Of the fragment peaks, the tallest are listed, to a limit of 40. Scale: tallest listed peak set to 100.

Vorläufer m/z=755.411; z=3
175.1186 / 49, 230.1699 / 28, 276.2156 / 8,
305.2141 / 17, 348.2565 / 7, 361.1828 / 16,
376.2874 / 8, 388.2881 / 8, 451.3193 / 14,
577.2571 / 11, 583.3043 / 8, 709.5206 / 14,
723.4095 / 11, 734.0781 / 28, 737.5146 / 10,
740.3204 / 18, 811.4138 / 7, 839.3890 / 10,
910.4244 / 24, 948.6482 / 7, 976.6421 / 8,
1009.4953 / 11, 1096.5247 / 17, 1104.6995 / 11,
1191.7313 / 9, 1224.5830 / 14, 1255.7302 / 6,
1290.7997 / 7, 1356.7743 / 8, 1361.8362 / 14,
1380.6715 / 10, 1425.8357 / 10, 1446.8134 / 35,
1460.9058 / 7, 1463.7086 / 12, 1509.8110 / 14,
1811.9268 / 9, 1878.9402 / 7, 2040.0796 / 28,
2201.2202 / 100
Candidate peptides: {"[TMTpro]-K[TMTpro]M[Oxidation]GVQSVAVYSEADR": "99%"}
Calculated mass: 2263.2128 Da; Explained intensity: 52%; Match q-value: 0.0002; Taxon: Mus musculus; Residues the ladder does not order: G3-V4, S11-E12, A13-D14
Fragment matches: 175.1186 is y1 | 734.0781 is p-CH4SO 3+ | 910.4244 is y8 | 740.3204 is y6 | 305.2141 is tag ion | 1096.5247 is y10 | 361.1828 is y3 | 1224.5830 is y11 | 709.5206 is a1 | 1361.8362 is b8-CH4SO | 1463.7086 is y14-CH4SO | 577.2571 is y5 | 1009.4953 is y9 | 1104.6995 is b5-CH4SO | 1380.6715 is y13 | 1425.8357 is b8 | 839.3890 is y7 | 737.5146 is b1 | 1191.7313 is b6-CH4SO | 976.6421 is b4-CH4SO | 1460.9058 is b9-CH4SO | 1290.7997 is b7-CH4SO | 1255.7302 is b6

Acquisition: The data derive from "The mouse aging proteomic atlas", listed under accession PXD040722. The specimen is from Mus musculus. Conditions of this sample: strain: C57BL/6J; genotype: wild type; mixed in run: ages 6, 15, 24 and 30 months. Digestion protease: trypsin. Acquisition instrument: Orbitrap Fusion Lumos.